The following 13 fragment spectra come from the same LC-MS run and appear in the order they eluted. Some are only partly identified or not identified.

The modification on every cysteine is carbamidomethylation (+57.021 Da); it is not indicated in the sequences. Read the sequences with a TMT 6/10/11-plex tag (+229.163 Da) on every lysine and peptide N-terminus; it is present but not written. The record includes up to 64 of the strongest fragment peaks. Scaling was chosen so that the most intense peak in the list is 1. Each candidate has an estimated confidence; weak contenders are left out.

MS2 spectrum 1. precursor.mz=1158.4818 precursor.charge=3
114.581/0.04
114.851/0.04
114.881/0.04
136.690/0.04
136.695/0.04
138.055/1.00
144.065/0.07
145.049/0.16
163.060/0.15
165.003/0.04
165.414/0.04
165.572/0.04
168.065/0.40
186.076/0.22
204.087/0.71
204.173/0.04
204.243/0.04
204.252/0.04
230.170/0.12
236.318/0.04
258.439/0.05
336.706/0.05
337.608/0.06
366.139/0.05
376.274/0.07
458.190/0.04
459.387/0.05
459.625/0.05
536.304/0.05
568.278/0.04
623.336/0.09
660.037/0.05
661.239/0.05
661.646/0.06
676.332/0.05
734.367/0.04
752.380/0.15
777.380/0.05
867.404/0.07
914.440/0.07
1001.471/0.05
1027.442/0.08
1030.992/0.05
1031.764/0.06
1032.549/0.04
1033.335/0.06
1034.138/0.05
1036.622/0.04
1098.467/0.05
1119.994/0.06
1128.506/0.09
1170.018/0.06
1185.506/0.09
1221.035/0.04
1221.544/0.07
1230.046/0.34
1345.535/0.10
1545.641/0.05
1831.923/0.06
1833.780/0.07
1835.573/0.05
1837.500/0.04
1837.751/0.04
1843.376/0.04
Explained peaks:
376.274,y1
536.304,y2
623.336,y3
752.380,y4
867.404,y5
1027.442,y6
1098.467,y7
1185.506,y8
1345.535,y9
1545.641,y11
734.367,y4-H2O
138.055,HexNAc fragment
144.065,HexNAc fragment
168.065,HexNAc-2H2O
186.076,HexNAc-H2O
204.087,HexNAc
366.139,HexHexNAc
1128.506,Y0 2+
1230.046,Y1 2+
230.170,whole tag
Possible sequences:
  N(+1216.42)ETHSICSACDESCK isolated at M+1, 90%

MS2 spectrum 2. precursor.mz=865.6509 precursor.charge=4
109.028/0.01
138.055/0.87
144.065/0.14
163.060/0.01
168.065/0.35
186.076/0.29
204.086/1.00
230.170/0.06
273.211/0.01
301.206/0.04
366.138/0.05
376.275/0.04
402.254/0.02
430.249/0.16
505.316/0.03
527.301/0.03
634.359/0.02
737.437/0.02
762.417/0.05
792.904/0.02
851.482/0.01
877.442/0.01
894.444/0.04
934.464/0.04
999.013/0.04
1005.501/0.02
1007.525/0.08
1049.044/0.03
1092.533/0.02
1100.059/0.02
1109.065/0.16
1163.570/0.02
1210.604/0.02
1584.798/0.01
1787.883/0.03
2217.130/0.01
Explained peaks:
376.275,y1
505.316,y2
634.359,y3
762.417,y4
877.442,y5
934.464,y6
1005.501,y7
1092.533,y8
1163.570,y9
1584.798,y13
792.904,y13 2+
301.206,b1
430.249,b2
527.301,b3
737.437,b5
851.482,b6
273.211,a1
402.254,a2
138.055,HexNAc fragment
144.065,HexNAc fragment
168.065,HexNAc-2H2O
186.076,HexNAc-H2O
204.086,HexNAc
366.138,HexHexNAc
1007.525,Y0 2+
1109.065,Y1 2+
1210.604,Y2 2+
2217.130,Y1
230.170,whole tag
Possible sequences:
  AEPPLNASAGDQEEK carrying about 1445 Da of N-glycan of unsettled composition, taking the precursor as the M+1 isotope peak, 90%

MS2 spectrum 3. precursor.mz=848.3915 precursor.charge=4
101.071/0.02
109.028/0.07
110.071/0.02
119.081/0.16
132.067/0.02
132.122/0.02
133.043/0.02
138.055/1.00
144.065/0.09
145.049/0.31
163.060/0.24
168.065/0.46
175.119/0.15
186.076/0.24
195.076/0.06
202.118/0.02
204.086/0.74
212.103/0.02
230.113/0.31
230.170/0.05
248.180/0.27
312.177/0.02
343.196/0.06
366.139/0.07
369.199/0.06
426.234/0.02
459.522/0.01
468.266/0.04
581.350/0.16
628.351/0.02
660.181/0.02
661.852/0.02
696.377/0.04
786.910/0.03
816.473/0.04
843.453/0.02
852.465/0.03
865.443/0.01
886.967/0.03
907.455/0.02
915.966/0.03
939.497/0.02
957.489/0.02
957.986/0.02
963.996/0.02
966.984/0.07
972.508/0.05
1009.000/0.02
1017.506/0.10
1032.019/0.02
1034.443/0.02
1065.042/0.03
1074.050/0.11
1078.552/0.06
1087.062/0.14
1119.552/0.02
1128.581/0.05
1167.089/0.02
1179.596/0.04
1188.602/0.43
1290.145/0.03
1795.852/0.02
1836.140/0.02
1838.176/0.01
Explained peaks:
175.119,y1
312.177,y2
369.199,y3
468.266,y4
581.350,y5
696.377,y6
852.465,y8
939.497,y9
138.055,HexNAc fragment
144.065,HexNAc fragment
168.065,HexNAc-2H2O
186.076,HexNAc-H2O
204.086,HexNAc
366.139,HexHexNAc
1087.062,Y0 2+
1188.602,Y1 2+
1290.145,Y2 2+
343.196,int. QLT
101.071,imm Q
110.071,imm H
133.043,imm C(cam)
230.170,whole tag
Possible sequences:
  TQLTCSLN(+1216.42)SSGVDIVGHR isolated at M+1, 90%

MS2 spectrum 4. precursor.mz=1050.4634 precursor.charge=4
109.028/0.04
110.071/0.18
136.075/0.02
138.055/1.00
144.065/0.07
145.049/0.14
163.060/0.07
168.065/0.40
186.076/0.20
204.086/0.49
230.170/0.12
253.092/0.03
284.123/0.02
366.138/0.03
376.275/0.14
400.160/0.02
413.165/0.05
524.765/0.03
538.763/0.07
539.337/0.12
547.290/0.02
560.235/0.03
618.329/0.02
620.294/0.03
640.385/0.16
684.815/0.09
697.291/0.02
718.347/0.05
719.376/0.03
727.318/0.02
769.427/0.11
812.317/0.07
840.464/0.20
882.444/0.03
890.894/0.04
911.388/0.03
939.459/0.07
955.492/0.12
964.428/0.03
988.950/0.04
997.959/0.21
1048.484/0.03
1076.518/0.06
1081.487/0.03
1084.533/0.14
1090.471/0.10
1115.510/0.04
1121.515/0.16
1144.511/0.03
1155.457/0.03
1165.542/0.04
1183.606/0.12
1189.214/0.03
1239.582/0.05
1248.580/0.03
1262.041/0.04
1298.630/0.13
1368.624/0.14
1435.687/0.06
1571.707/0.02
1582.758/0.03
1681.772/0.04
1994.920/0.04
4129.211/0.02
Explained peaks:
376.275,y1
539.337,y2
640.385,y3
769.427,y4
840.464,y5
955.492,y6
1084.533,y7
1183.606,y8
1298.630,y9
1435.687,y10
718.347,y10 2+
1582.758,y11
1994.920,y15
997.959,y15 2+
1165.542,b8
138.055,HexNAc fragment
144.065,HexNAc fragment
168.065,HexNAc-2H2O
186.076,HexNAc-H2O
204.086,HexNAc
366.138,HexHexNAc
1121.515,Y1 3+
1189.214,Y2 3+
1681.772,Y1 2+
253.092,int. HD
284.123,int. EPG
400.160,int. FHD
413.165,int. EPGE
560.235,int. PGEEF
697.291,int. PGEEFH
110.071,imm H
136.075,imm Y
230.170,whole tag
Possible sequences:
  NATYGHYEPGEEFHDVEDAETYK, glycosylated (about 1038 Da of glycan, composition uncertain), taking the precursor as the M+1 isotope peak, 90%

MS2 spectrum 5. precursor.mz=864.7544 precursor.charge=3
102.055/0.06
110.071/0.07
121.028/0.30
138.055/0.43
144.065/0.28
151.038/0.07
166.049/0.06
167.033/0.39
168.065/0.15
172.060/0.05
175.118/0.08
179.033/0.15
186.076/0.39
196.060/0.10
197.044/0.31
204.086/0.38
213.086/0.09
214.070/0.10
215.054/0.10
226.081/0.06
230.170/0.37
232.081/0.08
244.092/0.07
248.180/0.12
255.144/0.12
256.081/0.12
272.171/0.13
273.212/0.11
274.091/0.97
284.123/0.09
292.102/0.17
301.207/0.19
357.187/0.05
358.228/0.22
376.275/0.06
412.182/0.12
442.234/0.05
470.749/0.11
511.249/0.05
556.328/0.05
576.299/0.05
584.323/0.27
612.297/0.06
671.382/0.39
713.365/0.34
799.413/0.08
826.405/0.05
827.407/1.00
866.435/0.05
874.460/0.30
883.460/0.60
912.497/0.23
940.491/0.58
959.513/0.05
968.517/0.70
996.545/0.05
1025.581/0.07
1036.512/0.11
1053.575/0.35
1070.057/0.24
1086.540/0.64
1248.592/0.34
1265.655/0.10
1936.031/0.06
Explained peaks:
175.118,y1
272.171,y2
671.382,y6
883.460,y8
442.234,y8 2+
996.545,y9
301.207,b1
358.228,b2
584.323,b4
713.365,b5
827.407,b6
940.491,b7
1053.575,b8
1265.655,b10
255.144,y2-NH3
866.435,y8-NH3
273.212,a1
556.328,a4
799.413,a6
912.497,a7
1025.581,a8
138.055,HexNAc fragment
144.065,HexNAc fragment
168.065,HexNAc-2H2O
186.076,HexNAc-H2O
204.086,HexNAc
274.091,NeuAc-H2O
292.102,NeuAc
968.517,Y0 2+
1070.057,Y1 2+
1936.031,Y0
213.086,int. PD
226.081,int. EN-H2O
244.092,int. EN
284.123,int. GPE
412.182,int. PDAQ
511.249,int. PDAQV
612.297,int. PDAQVT
102.055,imm E
230.170,whole tag
Possible sequences:
  AGPEENLIPDAQVT(+656.23)PR, 90%

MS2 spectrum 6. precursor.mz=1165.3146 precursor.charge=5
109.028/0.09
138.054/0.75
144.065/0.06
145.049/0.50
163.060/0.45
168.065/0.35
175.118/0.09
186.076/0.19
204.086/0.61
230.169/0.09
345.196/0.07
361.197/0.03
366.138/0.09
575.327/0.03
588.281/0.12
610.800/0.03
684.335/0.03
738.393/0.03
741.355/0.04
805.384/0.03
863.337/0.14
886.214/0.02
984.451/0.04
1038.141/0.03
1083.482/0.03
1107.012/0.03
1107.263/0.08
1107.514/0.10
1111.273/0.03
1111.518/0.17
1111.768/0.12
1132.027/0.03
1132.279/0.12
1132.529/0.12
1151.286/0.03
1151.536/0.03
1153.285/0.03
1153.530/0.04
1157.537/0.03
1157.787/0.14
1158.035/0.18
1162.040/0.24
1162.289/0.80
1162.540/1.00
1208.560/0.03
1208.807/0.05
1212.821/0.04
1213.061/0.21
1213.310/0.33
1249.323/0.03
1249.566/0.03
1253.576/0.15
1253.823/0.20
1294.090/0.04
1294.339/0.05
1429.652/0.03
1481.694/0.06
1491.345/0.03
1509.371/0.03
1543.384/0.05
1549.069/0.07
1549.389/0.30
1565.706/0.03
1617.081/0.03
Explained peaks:
175.118,y1
361.197,y2
575.327,y4
738.393,y5
345.196,b1
588.281,b3
863.337,b5
610.800,b6 2+
684.335,b7 2+
1481.694,b8
741.355,b8 2+
805.384,b9 2+
984.451,b18 3+
1083.482,b20 3+
138.054,HexNAc fragment
144.065,HexNAc fragment
168.065,HexNAc-2H2O
186.076,HexNAc-H2O
204.086,HexNAc
366.138,HexHexNAc
1111.273,Y0 4+
1162.040,Y1 4+
230.169,whole tag
1162.289,Y1 4+ 13C
1162.540,Y1 4+ 13C2
Possible sequences:
  DQDCDKFNQCGTCTEFKECHTIQNYTLWR carrying about 1378 Da of N-glycan of unsettled composition, taking the precursor as the M+2 isotope peak, 90%

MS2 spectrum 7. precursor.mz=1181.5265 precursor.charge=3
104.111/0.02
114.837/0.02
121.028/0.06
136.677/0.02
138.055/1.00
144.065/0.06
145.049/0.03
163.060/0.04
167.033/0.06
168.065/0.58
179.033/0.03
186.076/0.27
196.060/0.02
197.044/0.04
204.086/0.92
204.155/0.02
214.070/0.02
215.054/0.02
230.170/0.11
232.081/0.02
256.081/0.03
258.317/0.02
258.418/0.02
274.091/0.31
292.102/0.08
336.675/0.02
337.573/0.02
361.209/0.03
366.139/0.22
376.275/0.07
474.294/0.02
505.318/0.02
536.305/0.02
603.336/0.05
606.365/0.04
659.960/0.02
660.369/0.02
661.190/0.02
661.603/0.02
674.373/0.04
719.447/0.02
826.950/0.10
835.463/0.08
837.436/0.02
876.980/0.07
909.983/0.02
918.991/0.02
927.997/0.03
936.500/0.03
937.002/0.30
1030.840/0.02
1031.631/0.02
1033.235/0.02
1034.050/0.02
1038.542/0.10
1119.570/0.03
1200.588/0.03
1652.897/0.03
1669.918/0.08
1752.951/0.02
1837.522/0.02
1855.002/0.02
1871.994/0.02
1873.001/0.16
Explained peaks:
376.275,y1
505.318,y2
606.365,y3
719.447,y4
361.209,b1
474.294,b2
603.336,b3
674.373,b4
837.436,b5
138.055,HexNAc fragment
144.065,HexNAc fragment
168.065,HexNAc-2H2O
186.076,HexNAc-H2O
204.086,HexNAc
274.091,NeuAc-H2O
292.102,NeuAc
366.139,HexHexNAc
835.463,Y0 2+
937.002,Y1 2+
1038.542,Y2 2+
1119.570,Y3 2+
1200.588,Y4 2+
1669.918,Y0
1873.001,Y1
230.170,whole tag
Possible sequences:
  MLEAYN(+1872.65)LTEK, 90%

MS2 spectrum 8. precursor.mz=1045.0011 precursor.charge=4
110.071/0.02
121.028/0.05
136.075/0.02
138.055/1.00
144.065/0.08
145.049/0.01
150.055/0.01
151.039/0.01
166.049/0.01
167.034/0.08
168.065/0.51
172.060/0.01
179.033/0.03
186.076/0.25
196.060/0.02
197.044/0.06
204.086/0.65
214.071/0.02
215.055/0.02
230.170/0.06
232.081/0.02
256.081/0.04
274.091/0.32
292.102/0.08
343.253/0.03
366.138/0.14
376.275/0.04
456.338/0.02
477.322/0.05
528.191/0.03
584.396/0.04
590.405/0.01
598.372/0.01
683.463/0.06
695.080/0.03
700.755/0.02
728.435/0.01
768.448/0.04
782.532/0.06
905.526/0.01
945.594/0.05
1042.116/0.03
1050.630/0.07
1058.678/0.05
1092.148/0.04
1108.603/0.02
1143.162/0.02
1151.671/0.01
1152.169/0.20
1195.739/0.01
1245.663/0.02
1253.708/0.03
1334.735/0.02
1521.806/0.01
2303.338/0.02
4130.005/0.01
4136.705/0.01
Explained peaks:
376.275,y1
477.322,y2
590.405,y3
905.526,y6
343.253,b1
456.338,b2
584.396,b3
683.463,b4
782.532,b5
945.594,b6
1058.678,b7
1195.739,b8
598.372,b8 2+
138.055,HexNAc fragment
144.065,HexNAc fragment
168.065,HexNAc-2H2O
186.076,HexNAc-H2O
204.086,HexNAc
274.091,NeuAc-H2O
292.102,NeuAc
366.138,HexHexNAc
528.191,Hex2HexNAc
700.755,Y0 3+
768.448,Y1 3+
1050.630,Y0 2+
1152.169,Y1 2+
1253.708,Y2 2+
1334.735,Y3 2+
2303.338,Y1
110.071,imm H
136.075,imm Y
230.170,whole tag
Possible sequences:
  LLQVVYLHSNN(+2075.73)ITK isolated at M+1, 90%

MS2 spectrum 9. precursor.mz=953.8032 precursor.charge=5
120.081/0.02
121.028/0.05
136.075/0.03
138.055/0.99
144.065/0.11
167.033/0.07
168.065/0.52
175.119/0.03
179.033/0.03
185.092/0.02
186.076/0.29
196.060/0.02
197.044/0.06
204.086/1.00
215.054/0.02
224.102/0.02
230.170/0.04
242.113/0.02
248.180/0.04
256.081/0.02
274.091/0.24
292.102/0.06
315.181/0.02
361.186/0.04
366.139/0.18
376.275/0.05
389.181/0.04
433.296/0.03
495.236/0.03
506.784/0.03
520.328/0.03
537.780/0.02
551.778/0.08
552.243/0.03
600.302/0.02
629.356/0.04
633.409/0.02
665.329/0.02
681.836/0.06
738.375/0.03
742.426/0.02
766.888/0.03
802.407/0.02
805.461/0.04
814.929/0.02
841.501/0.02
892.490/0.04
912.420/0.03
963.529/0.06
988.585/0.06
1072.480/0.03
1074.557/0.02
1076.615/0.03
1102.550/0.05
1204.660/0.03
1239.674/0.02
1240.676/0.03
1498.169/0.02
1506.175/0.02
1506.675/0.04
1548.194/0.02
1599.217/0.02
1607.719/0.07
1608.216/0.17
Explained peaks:
175.119,y1
629.356,b4
315.181,b4 2+
495.236,b7 2+
1102.550,b8
551.778,b8 2+
600.302,b9 2+
681.836,b10 2+
738.375,b11 2+
766.888,b12 2+
802.407,b13 2+
1074.557,a8
138.055,HexNAc fragment
144.065,HexNAc fragment
168.065,HexNAc-2H2O
186.076,HexNAc-H2O
204.086,HexNAc
274.091,NeuAc-H2O
292.102,NeuAc
366.139,HexHexNAc
1506.175,Y0 2+
1607.719,Y1 2+
120.081,imm F
136.075,imm Y
230.170,whole tag
1506.675,Y0 2+ 13C
1608.216,Y1 2+ 13C
Possible sequences:
  GRADECALPYLGATCYCDLFCN(+1751.62)R isolated at M+2, 90%

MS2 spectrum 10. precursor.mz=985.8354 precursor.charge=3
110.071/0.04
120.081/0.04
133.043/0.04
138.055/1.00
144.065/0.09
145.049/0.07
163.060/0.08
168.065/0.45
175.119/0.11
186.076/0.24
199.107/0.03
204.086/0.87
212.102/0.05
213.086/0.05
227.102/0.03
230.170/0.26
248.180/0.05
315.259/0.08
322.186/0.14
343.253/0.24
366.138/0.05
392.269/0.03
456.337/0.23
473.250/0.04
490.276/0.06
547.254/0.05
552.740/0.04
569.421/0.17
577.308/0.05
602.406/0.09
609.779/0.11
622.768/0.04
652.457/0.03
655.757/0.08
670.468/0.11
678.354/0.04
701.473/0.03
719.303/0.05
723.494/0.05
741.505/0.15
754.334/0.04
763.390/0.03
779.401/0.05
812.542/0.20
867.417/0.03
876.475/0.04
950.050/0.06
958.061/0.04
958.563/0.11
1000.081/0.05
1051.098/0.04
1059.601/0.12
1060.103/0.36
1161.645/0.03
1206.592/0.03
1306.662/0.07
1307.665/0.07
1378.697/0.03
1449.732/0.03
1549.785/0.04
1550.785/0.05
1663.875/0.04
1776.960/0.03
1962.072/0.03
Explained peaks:
175.119,y1
322.186,y2
490.276,y4
577.308,y5
678.354,y6
779.401,y7
343.253,b1
456.337,b2
569.421,b3
670.468,b4
741.505,b5
812.542,b6
473.250,y4-NH3
652.457,b4-H2O
723.494,b5-H2O
315.259,a1
138.055,HexNAc fragment
144.065,HexNAc fragment
168.065,HexNAc-2H2O
186.076,HexNAc-H2O
204.086,HexNAc
366.138,HexHexNAc
958.061,Y0 2+
1059.601,Y1 2+
212.102,int. PN
120.081,imm F
230.170,whole tag
Possible sequences:
  LLLTAAPNLTTSPAFR, glycosylated (about 1038 Da of glycan, composition uncertain), taking the precursor as the M+2 isotope peak, 90%

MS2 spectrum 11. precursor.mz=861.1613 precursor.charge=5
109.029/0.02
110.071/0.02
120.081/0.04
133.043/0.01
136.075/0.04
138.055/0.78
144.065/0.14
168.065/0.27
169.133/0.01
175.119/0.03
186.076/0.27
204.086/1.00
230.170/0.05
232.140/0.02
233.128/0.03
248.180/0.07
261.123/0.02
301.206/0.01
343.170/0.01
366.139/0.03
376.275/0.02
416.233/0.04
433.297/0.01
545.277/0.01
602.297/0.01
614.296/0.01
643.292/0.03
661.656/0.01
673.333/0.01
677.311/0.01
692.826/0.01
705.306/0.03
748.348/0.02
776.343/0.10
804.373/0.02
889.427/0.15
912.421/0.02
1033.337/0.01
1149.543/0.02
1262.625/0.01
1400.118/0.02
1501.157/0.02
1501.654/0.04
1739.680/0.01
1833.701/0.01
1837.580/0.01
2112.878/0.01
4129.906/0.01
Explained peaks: nothing assigned
Possible sequences: unassigned

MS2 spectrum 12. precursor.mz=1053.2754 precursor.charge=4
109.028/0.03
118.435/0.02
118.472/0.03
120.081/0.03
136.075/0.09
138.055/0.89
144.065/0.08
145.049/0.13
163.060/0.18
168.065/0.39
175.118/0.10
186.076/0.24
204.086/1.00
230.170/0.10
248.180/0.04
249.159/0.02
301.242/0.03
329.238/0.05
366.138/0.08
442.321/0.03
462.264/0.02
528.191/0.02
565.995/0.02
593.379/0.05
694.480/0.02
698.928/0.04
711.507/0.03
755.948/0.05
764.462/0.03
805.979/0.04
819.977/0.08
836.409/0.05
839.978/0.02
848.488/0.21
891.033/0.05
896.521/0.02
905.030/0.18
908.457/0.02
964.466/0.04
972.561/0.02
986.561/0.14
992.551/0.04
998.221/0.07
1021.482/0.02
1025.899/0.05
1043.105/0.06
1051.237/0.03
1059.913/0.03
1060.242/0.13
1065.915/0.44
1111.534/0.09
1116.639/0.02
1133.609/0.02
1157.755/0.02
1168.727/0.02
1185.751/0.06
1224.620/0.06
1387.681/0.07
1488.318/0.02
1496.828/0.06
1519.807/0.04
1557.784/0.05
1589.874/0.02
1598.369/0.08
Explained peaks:
175.118,y1
462.264,y4
908.457,y8
329.238,b1
442.321,b2
711.507,b4
1185.751,b8
593.379,b8 2+
698.928,b10 2+
755.948,b11 2+
819.977,b12 2+
848.488,b13 2+
905.030,b14 2+
986.561,b15 2+
1043.105,b16 2+
1116.639,b17 2+
694.480,b4-NH3
1168.727,b8-NH3
839.978,b13-NH3 2+
896.521,b14-NH3 2+
301.242,a1
1157.755,a8
138.055,HexNAc fragment
144.065,HexNAc fragment
168.065,HexNAc-2H2O
186.076,HexNAc-H2O
204.086,HexNAc
366.138,HexHexNAc
528.191,Hex2HexNAc
998.221,Y0 3+
1065.915,Y1 3+
1133.609,Y2 3+
1496.828,Y0 2+
1598.369,Y1 2+
120.081,imm F
136.075,imm Y
230.170,whole tag
Possible sequences:
  VILRPYLTPNNQGLYIFQGN(+1216.42)STVR isolated at M+1, 90%

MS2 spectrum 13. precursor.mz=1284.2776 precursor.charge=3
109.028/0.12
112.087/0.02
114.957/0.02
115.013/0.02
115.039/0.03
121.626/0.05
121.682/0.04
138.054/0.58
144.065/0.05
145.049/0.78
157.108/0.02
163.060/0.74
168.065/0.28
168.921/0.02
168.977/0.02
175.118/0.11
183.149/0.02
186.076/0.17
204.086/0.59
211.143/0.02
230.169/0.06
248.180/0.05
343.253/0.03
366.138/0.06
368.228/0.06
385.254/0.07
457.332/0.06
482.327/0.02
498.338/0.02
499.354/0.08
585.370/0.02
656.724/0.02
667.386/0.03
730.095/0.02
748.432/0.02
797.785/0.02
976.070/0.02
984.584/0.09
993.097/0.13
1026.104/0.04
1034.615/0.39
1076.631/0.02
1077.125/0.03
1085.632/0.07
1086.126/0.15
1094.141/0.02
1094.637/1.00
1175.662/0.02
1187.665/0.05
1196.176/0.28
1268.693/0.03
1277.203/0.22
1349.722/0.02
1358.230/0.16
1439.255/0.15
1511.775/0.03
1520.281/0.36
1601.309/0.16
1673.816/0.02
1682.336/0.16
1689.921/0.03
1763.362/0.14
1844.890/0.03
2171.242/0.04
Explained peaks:
175.118,y1
385.254,y3
498.338,y4
585.370,y5
748.432,y6
343.253,b1
499.354,b2
157.108,y1-H2O
368.228,y3-NH3
482.327,b2-NH3
138.054,HexNAc fragment
144.065,HexNAc fragment
168.065,HexNAc-2H2O
186.076,HexNAc-H2O
204.086,HexNAc
366.138,HexHexNAc
730.095,Y1 3+
797.785,Y2 3+
993.097,Y0 2+
1094.637,Y1 2+
1196.176,Y2 2+
1277.203,Y3 2+
1358.230,Y4 2+
1439.255,Y5 2+
183.149,int. PI-CO
211.143,int. PI
112.087,imm R-NH3
230.169,whole tag
Possible sequences:
  LRPIVIAMN(+1864.63)YSLPLR isolated at M+1, 90%

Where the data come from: The sample was obtained from Mus musculus. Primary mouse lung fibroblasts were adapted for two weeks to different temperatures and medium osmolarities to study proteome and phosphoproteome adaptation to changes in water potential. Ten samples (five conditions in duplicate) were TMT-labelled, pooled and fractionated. Experimental condition: material: primary lung fibroblasts; tmt channels: control, hypoosmotic, hyperosmotic, low temperature, high temperature (duplicates) mixed in one run. Proteolysis: trypsin. The peptide ions were fragmented by HCD; the mass spectrometer was Q Exactive.